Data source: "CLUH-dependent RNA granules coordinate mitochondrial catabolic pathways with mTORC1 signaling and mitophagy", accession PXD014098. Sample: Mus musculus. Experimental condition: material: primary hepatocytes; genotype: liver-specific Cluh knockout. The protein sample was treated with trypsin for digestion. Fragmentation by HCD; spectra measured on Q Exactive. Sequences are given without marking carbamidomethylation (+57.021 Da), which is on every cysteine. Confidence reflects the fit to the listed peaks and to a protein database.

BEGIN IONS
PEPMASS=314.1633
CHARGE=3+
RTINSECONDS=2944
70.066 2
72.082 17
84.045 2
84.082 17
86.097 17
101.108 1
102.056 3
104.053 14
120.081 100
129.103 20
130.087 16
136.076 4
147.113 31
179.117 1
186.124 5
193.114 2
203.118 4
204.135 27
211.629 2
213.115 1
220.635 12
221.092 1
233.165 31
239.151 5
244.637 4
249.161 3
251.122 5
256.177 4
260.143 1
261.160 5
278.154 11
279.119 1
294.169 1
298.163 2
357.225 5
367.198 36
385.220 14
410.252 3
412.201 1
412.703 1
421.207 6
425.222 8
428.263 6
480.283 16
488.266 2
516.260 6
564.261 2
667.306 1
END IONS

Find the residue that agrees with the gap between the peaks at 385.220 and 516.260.
A residue mass of 131.040, that of methionine (M), matches the observed gap of 131.040.

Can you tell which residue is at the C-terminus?
That is lysine (K).

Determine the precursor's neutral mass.
939.468 Da, from (m/z − 1.00728) × 3.

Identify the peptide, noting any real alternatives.
VREMFMK (confident)

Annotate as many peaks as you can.
147.113 y1 | 278.154 y2 | 425.222 y3 | 213.115 y3(2+) | 421.207 y6(2+) | 256.177 b2 | 385.220 b3 | 193.114 b3(2+) | 516.260 b4 | 129.103 y1-18 | 130.087 y1-17 | 260.143 y2-18 | 412.201 y6-18(2+) | 239.151 b2-17 | 357.225 a3 | 488.266 a4 | 251.122 int. MF-28 | 279.119 int. MF | 564.261 int. REMF | 72.082 immonium V | 84.045 immonium E-18 | 84.082 immonium K-17 | 101.108 immonium K | 102.056 immonium E | 104.053 immonium M | 120.081 immonium F | 412.703 y6-18(2+) isotope

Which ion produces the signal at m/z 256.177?
At m/z 256.177 the ion is b2, which denotes the first 2 residues (VR), charge 1+.

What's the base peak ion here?
m/z 120.081 is labelled immonium F, which refers to the immonium ion of phenylalanine.

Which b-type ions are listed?
b2, b3 and b4.

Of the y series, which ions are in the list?
y1, y2, y3 and y6.